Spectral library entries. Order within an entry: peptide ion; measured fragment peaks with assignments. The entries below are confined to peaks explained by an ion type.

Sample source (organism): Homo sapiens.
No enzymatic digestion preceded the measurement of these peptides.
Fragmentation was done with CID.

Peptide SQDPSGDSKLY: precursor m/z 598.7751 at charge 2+
182.081, 5% "y1"
199.072, 4% "b2-17"
216.098, 15% "b2"
295.165, 7% "y2"
314.098, 11% "b3-17"
331.125, 33% "b3"
491.227, 13% "y9^2+"
499.234, 20% "b10-18^2+"
499.728, 20% "b10-17^2+"
508.238, 33% "b10^2+"
510.294, 12% "y4"
515.209, 4% "b5"
682.339, 9% "y6"
687.256, 11% "b7"
769.377, 3% "y7"
774.287, 3% "b8"
866.426, 100% "y8"
902.385, 18% "b9"
963.451, 3% "y9-18"
981.454, 63% "y9"
997.464, 3% "b10-18"
998.451, 6% "b10-17"
1015.470, 40% "b10"
Certainty: very high